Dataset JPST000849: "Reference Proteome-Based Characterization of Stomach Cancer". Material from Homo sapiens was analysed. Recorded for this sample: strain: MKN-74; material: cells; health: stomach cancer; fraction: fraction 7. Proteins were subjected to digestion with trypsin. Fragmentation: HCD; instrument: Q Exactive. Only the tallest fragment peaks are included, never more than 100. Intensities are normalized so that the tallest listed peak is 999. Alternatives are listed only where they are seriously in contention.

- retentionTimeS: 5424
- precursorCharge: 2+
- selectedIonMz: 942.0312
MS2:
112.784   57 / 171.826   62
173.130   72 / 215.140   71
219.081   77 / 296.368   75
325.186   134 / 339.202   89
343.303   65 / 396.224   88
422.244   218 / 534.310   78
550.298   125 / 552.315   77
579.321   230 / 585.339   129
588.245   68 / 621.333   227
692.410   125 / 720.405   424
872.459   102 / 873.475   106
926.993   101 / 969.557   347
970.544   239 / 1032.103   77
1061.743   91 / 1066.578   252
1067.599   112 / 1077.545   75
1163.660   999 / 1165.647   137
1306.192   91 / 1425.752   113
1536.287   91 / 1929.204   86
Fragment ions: 579.321 = y5; 969.557 = y9; 1163.660 = y11 +PP; 422.244 = b5; 550.298 = b6 +Q; 621.333 = b7 +A; 720.405 = b8 +V; 692.410 = a8; 325.186 = int(PVQ); 396.224 = int(PVQA); 585.339 = int(PPPPPV)
Call: PAGPVQAVPPPPPVPTEPK[Label:13C(6)15N(2)] (probable)
PTMs: a heavy SILAC label on K19
Calculated monoisotopic mass: 1882.0444 Da
Mass error: +1.8 ppm
Share of listed intensity explained: 55%
Measured neutral mass: 1882.048 Da
Residues the ladder does not order: P1-V5, P11-V14, P15-K19